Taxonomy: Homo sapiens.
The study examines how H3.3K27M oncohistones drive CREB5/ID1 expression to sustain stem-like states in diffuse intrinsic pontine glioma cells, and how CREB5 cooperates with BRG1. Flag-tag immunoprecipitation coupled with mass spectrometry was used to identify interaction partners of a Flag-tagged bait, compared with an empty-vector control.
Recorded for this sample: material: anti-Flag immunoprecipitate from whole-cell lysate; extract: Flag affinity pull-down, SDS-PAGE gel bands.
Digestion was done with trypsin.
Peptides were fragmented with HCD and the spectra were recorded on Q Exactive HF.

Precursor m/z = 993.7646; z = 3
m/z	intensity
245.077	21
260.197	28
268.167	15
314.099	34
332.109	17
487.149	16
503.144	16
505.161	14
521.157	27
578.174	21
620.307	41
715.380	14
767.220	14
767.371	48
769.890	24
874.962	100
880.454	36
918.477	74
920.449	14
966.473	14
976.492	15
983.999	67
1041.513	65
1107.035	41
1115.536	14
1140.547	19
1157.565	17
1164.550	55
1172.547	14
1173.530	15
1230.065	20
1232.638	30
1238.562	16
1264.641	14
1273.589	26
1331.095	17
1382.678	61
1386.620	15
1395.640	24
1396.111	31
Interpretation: (ac)-M(ox)EDSMDMDMSPLRPQNYLFGC(pam)ELK
Assignment confidence: firm, 99%
Modified residues: acetylation on the N-terminus, oxidation on M1 and propionamide on C21 | Error: +3.1 ppm | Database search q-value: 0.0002 | Measured neutral mass: 2978.272 Da
Annotated peaks:
y14++ 874.962
y15++ 918.477
y16++ 983.999
y17++ 1041.513
y11 1382.678
y19++ 1164.550
y6 767.371
y5 620.307
y18++ 1107.035
y7 880.454
EDS-H2O internal 314.099
y2 260.197
b4 521.157
y21++ 1273.589
y12++ 769.890
ED internal 245.077
y20++ 1230.065
y9-NH3 1140.547
y9 1157.565
y22++ 1331.095
EDS internal 332.109
b4-H2O 503.144
y23-H2O++ 1386.620
b6 767.220